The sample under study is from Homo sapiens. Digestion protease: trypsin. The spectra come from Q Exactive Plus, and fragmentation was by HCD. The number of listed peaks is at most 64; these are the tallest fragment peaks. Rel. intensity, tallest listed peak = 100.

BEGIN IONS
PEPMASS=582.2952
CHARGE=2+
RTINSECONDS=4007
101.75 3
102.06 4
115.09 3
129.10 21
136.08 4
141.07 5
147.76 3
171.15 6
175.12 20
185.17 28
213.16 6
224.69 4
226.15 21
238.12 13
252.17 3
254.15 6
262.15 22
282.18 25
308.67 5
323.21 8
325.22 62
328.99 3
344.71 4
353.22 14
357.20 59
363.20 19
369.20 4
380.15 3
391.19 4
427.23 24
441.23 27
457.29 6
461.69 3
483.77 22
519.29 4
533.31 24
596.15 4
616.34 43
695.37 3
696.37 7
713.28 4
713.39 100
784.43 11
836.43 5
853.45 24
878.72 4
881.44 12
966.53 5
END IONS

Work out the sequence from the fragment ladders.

The precursor m/z of 582.2952 at charge 2+ translates to a neutral mass of 1162.576 Da.

y fragments, read from the C-terminus, starting with one water and one proton (19.018):
y1 175.12: +156.10 = R
y2 262.15: +87.03 = S
y3 391.19: +129.04 = E
y4 519.29: +128.10 = K
y5 616.34: +97.05 = P
y6 713.39: +97.05 = P
y7 784.43: +71.04 = A
Between the last y ion and the whole peptide (MH+): 379.15 = residues not identified by this step

The b ladder begins at 1.007 (a proton) and is read from the N-terminus:
b2 213.16: +212.15 = a gap that fits L/I + V (order open)
b3 380.15: +166.99 = S(+79.97)

What the steps support is <gap 212.15>S[Phospho]APPKESR; they leave the rest open.

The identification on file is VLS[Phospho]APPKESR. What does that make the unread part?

VL weighs 212.152, for the gap of 212.15.
The peptide's calculated mass is 1162.575 Da.

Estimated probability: 99%
Fragment matches: 102.06 (imm(E)), 175.12 (y_1), 185.17 (a_2), 213.16 (b_2), 226.15 (int. PK), 262.15 (y_2), 282.18 (b_3-H3PO4), 308.67 (y_5++), 323.21 (int. PPK), 353.22 (b_4-H3PO4), 357.20 (y_6++), 380.15 (b_3), 391.19 (y_3), 427.23 (y_8-H3PO4++), 483.77 (y_9-H3PO4++), 519.29 (y_4), 533.31 (prec-H3PO4++), 616.34 (y_5), 695.37 (y_6-H2O), 696.37 (y_6-NH3), 713.39 (y_6), 784.43 (y_7), 853.45 (y_8-H3PO4), 966.53 (y_9-H3PO4)